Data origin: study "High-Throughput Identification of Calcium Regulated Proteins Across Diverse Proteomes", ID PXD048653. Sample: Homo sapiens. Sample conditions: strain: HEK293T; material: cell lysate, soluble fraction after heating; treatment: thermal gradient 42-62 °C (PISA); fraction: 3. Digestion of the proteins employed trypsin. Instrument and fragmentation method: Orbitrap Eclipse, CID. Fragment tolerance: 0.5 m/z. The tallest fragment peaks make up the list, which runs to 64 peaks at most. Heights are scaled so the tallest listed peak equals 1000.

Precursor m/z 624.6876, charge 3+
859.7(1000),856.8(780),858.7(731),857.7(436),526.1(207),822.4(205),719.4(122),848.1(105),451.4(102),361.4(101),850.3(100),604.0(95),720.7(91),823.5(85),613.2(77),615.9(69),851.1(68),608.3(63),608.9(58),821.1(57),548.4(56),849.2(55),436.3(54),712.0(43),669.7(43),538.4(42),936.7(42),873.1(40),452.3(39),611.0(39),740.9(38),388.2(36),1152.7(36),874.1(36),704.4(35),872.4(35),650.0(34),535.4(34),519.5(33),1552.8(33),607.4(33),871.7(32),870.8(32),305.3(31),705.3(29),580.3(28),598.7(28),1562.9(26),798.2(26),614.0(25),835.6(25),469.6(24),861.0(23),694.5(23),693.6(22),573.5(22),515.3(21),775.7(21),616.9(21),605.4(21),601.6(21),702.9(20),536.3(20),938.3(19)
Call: (tmtpro)-MVSAEISENRK(tmtpro)
Confidence in the match: secure, 99%
Runners-up: nothing close
Mods: a TMTpro tag on the N-terminus and a TMTpro tag on K11 | Elemental formula: C67[13C]14H140N18[15N]4O25S | Backbone bonds with an ion: 9 of 10 | Source protein: Splicing regulator SDE2 (SDE2, Q6IQ49) | Location: 182-192 | Taxon: Homo sapiens | Neutral mass: 1871.041 Da
Peak assignments:
859.7(1000) <n/a>,856.8(780) <n/a>,858.7(731) <n/a>,857.7(436) <n/a>,526.1(207) <y6(2+)>,822.4(205) <b5>,719.4(122) <y10(2+)>,848.1(105) <n/a>,451.4(102) <y1>,361.4(101) <y3(2+)>,850.3(100) <y4>,604.0(95) <n/a>,720.7(91) <n/a>,823.5(85) <b5+i>,613.2(77) <n/a>,615.9(69) <n/a>,851.1(68) <n/a>,608.3(63) <n/a>,608.9(58) <n/a>,821.1(57) <n/a>,548.4(56) <n/a>,849.2(55) <n/a>,436.3(54) <b1>,712.0(43) <n/a>,669.7(43) <y9(2+)>,538.4(42) <n/a>,936.7(42) <n/a>,873.1(40) <n/a>,452.3(39) <y1+i>,611.0(39) <n/a>,740.9(38) <n/a>,388.2(36) <n/a>,1152.7(36) <n/a>,874.1(36) <n/a>,704.4(35) <n/a>,872.4(35) <n/a>,650.0(34) <n/a>,535.4(34) <b2>,519.5(33) <n/a>,1552.8(33) <n/a>,607.4(33) <y2>,871.7(32) <n/a>,870.8(32) <n/a>,305.3(31) <n/a>,705.3(29) <n/a>,580.3(28) <n/a>,598.7(28) <n/a>,1562.9(26) <n/a>,798.2(26) <n/a>,614.0(25) <n/a>,835.6(25) <n/a>,469.6(24) <y5(2+)>,861.0(23) <n/a>,694.5(23) <n/a>,693.6(22) <b4>,573.5(22) <n/a>,515.3(21) <n/a>,775.7(21) <n/a>,616.9(21) <n/a>,605.4(21) <n/a>,601.6(21) <n/a>,702.9(20) <n/a>,536.3(20) <n/a>,938.3(19) <n/a>